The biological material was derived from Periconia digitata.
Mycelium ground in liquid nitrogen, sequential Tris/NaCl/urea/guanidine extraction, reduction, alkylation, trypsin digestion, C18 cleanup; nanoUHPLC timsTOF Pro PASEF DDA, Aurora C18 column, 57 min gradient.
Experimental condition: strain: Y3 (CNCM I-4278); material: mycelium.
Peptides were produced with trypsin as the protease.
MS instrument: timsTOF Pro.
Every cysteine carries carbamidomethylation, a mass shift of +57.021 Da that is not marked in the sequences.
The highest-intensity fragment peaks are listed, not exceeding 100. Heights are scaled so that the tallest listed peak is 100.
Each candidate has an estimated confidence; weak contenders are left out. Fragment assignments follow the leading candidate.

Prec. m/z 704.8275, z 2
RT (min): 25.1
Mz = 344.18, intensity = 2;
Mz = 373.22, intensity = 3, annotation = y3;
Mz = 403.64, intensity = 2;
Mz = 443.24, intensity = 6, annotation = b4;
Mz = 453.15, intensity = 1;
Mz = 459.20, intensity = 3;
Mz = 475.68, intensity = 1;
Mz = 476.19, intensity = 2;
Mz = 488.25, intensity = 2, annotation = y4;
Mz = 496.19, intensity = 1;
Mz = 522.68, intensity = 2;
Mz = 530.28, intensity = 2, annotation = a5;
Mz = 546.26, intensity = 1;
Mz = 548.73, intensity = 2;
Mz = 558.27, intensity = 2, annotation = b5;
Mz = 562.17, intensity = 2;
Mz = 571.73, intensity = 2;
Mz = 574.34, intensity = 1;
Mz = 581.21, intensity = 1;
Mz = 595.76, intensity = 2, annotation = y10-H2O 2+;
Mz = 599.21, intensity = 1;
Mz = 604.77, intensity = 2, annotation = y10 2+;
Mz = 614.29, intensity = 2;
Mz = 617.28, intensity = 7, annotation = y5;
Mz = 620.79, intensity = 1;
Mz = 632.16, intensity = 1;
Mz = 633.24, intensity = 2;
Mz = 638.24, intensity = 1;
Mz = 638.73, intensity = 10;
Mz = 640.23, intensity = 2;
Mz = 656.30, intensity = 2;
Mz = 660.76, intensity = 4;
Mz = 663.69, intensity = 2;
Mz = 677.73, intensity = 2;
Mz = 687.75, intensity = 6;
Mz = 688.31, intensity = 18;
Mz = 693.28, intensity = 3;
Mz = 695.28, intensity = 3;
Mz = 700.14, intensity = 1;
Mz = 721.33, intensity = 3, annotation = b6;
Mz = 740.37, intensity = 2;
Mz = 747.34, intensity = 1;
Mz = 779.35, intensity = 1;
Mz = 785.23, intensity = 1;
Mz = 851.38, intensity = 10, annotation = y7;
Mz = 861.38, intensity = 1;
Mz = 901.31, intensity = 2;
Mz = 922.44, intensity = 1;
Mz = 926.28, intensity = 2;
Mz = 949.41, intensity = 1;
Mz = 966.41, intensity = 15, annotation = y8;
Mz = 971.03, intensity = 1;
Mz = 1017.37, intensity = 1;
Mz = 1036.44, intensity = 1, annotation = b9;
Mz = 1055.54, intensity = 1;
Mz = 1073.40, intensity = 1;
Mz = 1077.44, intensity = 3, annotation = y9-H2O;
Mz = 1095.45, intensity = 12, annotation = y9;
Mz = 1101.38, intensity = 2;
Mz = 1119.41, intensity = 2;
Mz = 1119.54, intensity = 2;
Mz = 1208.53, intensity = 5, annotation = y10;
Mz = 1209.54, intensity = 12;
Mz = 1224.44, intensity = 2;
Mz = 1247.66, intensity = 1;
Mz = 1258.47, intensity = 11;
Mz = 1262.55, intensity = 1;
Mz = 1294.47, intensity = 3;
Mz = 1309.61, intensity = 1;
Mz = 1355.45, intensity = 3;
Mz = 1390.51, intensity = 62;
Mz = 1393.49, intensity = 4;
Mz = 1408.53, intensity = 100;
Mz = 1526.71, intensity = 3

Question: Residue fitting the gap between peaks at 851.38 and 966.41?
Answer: Difference 115.03, in line with aspartate (D) (residue mass 115.03).

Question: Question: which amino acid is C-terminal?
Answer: R, that is, arginine.

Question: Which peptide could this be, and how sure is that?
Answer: VTLEDYAEDPTR
ID confidence: very high
Other candidates: none close

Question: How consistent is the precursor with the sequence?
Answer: The computed m/z is 704.8332; the error is therefore -8.0 ppm.